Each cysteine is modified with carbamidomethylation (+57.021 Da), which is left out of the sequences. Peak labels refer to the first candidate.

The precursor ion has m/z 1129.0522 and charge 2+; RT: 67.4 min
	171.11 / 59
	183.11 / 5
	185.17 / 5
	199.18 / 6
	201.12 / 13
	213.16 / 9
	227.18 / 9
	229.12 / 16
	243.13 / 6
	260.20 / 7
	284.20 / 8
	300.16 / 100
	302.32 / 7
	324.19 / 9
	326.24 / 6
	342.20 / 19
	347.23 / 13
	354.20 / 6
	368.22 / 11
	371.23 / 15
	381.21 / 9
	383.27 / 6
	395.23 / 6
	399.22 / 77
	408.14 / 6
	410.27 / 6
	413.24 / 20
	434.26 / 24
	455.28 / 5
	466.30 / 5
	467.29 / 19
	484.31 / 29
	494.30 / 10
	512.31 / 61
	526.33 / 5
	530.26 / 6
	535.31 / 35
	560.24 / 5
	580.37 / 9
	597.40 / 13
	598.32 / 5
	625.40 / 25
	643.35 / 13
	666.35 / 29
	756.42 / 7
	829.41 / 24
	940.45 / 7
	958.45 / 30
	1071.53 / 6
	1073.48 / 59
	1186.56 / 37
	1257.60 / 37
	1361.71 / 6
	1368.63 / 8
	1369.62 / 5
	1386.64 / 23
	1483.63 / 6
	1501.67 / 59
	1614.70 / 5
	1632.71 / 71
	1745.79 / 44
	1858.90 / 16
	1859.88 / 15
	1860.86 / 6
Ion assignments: b3+ 300.16; b4+ 399.22; y14+ 1632.71; b5+ 512.31; y9+ 1073.48; y13+ 1501.67; b2+ 171.11; y15+ 1745.79; y10+ 1186.56; y11+ 1257.60; y5+ 535.31; y8+ 958.45; y6+ 666.35; a5+ 484.31; b6+ 625.40; y7+ 829.41; y4+ 434.26; y12+ 1386.64; int(IEV) 342.20; int(EV) 229.12; a4+ 371.23; y3+ 347.23; int(SL) 201.12; b5-H2O+ 494.30; int(VL) 213.16; b4-H2O+ 381.21; int(IEV-H2O) 324.19; int(LL) 227.18; y12-H2O+ 1368.63; y8-H2O+ 940.45; y2+ 260.20; int(VLL) 326.24; int(LL-CO) 199.18; int(DEY) 408.14; b10+ 1071.53; int(IE) 243.13; y14-H2O+ 1614.70; int(VL-CO) 185.17; int(IEVL) 455.28; y12-NH3+ 1369.62; int(SL-H2O) 183.11
Assignment: GIEVLLMDEAIDEYMTSSLK [0.99]
Chemical formula: C98H161N21O35S2; Error: -0.3 ppm; Share of listed intensity explained: 83%; Bond coverage: 17 of 19; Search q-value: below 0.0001; Protein match: Heat shock protein HSP 90-alpha (QR46_2446, A0A132NU17); Order not shown by the fragments: G1-I2, L19-K20

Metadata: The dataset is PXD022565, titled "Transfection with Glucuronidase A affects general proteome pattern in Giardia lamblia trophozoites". Origin (species): Giardia duodenalis assemblage B. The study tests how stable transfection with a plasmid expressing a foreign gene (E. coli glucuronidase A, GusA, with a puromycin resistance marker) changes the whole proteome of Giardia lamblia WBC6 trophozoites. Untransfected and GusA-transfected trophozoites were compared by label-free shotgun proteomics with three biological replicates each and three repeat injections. Sample conditions: strain: WBC6; material: trophozoites; genotype: wild type (untransfected); medium: modified TYI-S-33. The digestion used trypsin. Fragment spectra were generated by HCD and measured on Q Exactive HF.